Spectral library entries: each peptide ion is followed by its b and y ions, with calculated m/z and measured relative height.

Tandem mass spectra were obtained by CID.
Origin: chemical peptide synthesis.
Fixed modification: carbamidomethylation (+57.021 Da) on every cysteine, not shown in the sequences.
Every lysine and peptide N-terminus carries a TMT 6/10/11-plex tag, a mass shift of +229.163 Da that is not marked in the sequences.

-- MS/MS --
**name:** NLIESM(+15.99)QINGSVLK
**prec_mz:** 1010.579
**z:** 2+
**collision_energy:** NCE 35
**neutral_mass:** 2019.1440
Product m/z,RA,label
344.213,27,b(1)
376.276,100,y(1)
457.297,40,b(2)
489.360,53,y(2)
570.381,73,b(3)
588.428,20,y(3)
617.855,20,y(9)++
675.460,13,y(4)
699.424,100,b(4)
732.482,80,y(5)
786.456,33,b(5)
838.976,13,y(13)++
846.525,80,y(6)
933.491,40,b(6)
959.609,40,y(7)
1061.550,27,b(7)
1087.667,27,y(8)
1174.634,33,b(8)
1234.703,7,y(9)
1288.677,20,b(9)
1321.735,40,y(10)
1432.730,13,b(11)
1450.777,27,y(11)
1531.799,13,b(12)
1563.861,13,y(12)
1644.883,27,b(13)
1676.945,13,y(13)

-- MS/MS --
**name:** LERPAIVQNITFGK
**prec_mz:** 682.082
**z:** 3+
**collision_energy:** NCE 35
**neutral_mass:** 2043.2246
Product m/z,RA,label
314.703,5,b(3)++
341.210,1,y(4)++
343.254,4,b(1)
376.276,13,y(1)
398.748,4,b(5)++
433.297,57,y(2)
455.290,8,b(6)++
472.297,7,b(2)
504.824,8,b(7)++
568.337,2,y(8)++
568.853,32,b(8)++
580.366,64,y(3)
625.875,100,b(9)++
628.398,8,b(3)
660.398,12,y(10)++
682.417,5,b(10)++
708.924,1,y(11)++
725.451,7,b(4)
732.940,53,b(11)++
786.975,7,y(12)++
794.497,18,y(5)
796.488,4,b(5)
806.475,13,b(12)++
834.985,7,b(13)++
851.496,9,y(13)++
908.540,29,y(6)
909.572,15,b(6)
1008.640,9,b(7)
1036.599,4,y(7)
1135.667,3,y(8)
1136.699,8,b(8)
1250.742,7,b(9)
1363.826,3,b(10)
1416.841,2,y(11)
1464.874,1,b(11)

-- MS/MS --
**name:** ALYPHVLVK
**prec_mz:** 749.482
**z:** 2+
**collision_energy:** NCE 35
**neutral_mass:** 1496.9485
Product m/z,RA,label
301.207,15,b(1)
376.276,21,y(1)
406.237,3,b(5)++
412.781,4,y(5)++
414.291,38,b(2)
455.771,3,b(6)++
461.308,3,y(6)++
475.344,14,y(2)
512.313,3,b(7)++
542.839,1,y(7)++
577.355,72,b(3)
588.428,30,y(3)
599.381,1,y(8)++
674.407,2,b(4)
687.497,14,y(4)
811.466,11,b(5)
824.556,9,y(5)
910.535,14,b(6)
921.608,100,y(6)
1023.619,11,b(7)
1084.672,15,y(7)
1122.687,12,b(8)
1197.756,7,y(8)

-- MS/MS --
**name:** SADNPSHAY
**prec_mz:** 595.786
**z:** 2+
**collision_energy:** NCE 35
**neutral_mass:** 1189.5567
Product m/z,RA,label
253.118,1,y(2)
390.177,10,y(3)
469.730,66,b(7)++
477.209,2,y(4)
503.266,31,b(3)
505.249,100,b(8)++
574.262,9,y(5)
617.309,18,b(4)
688.305,16,y(6)
714.362,2,b(5)
801.394,40,b(6)
803.332,1,y(7)
938.453,3,b(7)

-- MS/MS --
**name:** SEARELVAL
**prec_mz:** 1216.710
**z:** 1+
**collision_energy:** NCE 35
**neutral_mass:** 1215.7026
Product m/z,RA,label
446.245,8,b(2)
517.282,7,b(3)
673.383,14,b(4)
700.435,5,y(6)
771.472,100,y(7)
802.426,15,b(5)
900.515,5,y(8)
915.510,11,b(6)
1014.578,22,b(7)
1085.615,40,b(8)

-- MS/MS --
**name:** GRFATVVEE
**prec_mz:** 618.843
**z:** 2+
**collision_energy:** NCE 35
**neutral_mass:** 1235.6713
Product m/z,RA,label
277.103,2,y(2)
331.203,2,b(4)++
376.171,2,y(3)
381.727,6,b(5)++
431.261,21,b(6)++
443.293,3,b(2)
475.240,1,y(4)
480.795,37,b(7)++
545.316,100,b(8)++
576.288,3,y(5)
590.361,4,b(3)
661.398,1,b(4)
762.446,2,b(5)
861.514,12,b(6)
950.494,1,y(8)
960.583,14,b(7)
1089.625,3,b(8)

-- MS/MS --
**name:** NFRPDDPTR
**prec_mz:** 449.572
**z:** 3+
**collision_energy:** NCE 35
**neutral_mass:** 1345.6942
Product m/z,RA,label
175.119,5,y(1)
324.195,8,b(3)++
344.213,2,b(1)
350.667,2,y(6)++
372.721,1,b(4)++
373.219,54,y(3)
430.235,31,b(5)++
488.246,100,y(4)
491.282,2,b(2)
536.275,1,b(7)++
586.799,8,b(8)++
700.326,4,y(6)

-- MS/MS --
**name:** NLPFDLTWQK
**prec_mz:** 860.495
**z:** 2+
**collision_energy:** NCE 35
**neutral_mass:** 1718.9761
Product m/z,RA,label
344.213,38,b(1)
376.276,13,y(1)
457.297,45,b(2)
504.334,13,y(2)
554.350,2,b(3)
632.350,2,y(8)++
688.892,3,y(9)++
690.414,19,y(3)
701.418,5,b(4)
791.461,19,y(4)
816.445,93,b(5)
904.545,82,y(5)
929.529,9,b(6)
1019.572,9,y(6)
1030.577,10,b(7)
1166.641,4,y(7)
1216.656,5,b(8)
1263.693,100,y(8)
1344.715,9,b(9)
1376.778,12,y(9)

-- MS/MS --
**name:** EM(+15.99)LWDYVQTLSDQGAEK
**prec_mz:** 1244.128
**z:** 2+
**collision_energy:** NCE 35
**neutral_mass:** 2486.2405
Product m/z,RA,label
376.276,18,y(1)
505.318,9,y(2)
506.248,9,b(2)
576.355,9,y(3)
619.332,9,b(3)
633.377,27,y(4)
761.435,91,y(5)
805.412,18,b(4)
876.462,27,y(6)
920.439,82,b(5)
963.494,82,y(7)
1076.578,45,y(8)
1083.502,27,b(6)
1177.626,55,y(9)
1182.570,45,b(7)
1305.685,36,y(10)
1310.629,18,b(8)
1404.753,27,y(11)
1411.677,9,b(9)
1524.761,9,b(10)
1567.817,100,y(12)
1682.844,18,y(13)
1726.820,27,b(12)
1868.923,18,y(14)
1982.937,9,b(15)

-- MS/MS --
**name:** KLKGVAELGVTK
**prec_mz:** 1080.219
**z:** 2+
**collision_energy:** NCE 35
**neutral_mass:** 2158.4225
Product m/z,RA,label
376.276,29,y(1)
477.323,55,y(2)
576.392,10,y(3)
587.428,52,b(1)
633.413,46,y(4)
642.952,7,b(6)++
700.512,17,b(2)
707.473,45,b(7)++
730.466,6,y(10)++
746.497,78,y(5)
764.016,29,b(8)++
787.008,17,y(11)++
792.526,77,b(9)++
842.060,59,b(10)++
875.540,28,y(6)
892.584,36,b(11)++
946.577,65,y(7)
1045.646,12,y(8)
1057.770,100,b(3)
1102.667,70,y(9)
1114.792,19,b(4)
1213.860,49,b(5)
1284.897,38,b(6)
1413.940,84,b(7)
1459.925,29,y(10)
1527.024,51,b(8)
1573.009,45,y(11)
1584.045,26,b(9)
1683.114,51,b(10)
1784.161,22,b(11)

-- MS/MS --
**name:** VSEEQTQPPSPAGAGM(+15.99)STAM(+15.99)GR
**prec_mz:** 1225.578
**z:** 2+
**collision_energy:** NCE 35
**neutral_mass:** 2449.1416
Product m/z,RA,label
545.313,8,b(3)
674.356,8,b(4)
802.414,8,b(5)
903.462,12,b(6)
1031.521,100,b(7)
1138.498,12,y(12)
1312.658,8,b(10)
1419.635,69,y(15)
1547.694,4,y(16)
1608.807,4,b(14)

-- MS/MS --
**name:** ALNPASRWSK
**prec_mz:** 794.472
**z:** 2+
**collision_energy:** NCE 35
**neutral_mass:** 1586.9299
Product m/z,RA,label
301.207,39,b(1)
376.276,17,y(1)
414.291,35,b(2)
463.308,14,y(2)
470.282,6,b(7)++
528.334,100,b(3)
530.809,28,y(7)++
563.322,6,b(8)++
587.830,7,y(8)++
606.838,15,b(9)++
625.387,4,b(4)
644.372,12,y(9)++
649.387,31,y(3)
696.424,10,b(5)
783.456,6,b(6)
805.488,4,y(4)
892.520,14,y(5)
939.557,15,b(7)
963.557,7,y(6)
1060.610,89,y(7)
1125.637,8,b(8)
1174.653,46,y(8)
1212.669,17,b(9)
1287.737,32,y(9)

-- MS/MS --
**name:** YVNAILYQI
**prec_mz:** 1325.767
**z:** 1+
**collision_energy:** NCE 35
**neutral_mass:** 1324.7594
Product m/z,RA,label
393.234,4,b(1)
492.302,7,b(2)
606.345,24,b(3)
649.392,9,y(5)
677.382,49,b(4)
790.466,90,b(5)
903.550,100,b(6)
933.540,1,y(8)
1066.613,100,b(7)
1194.672,95,b(8)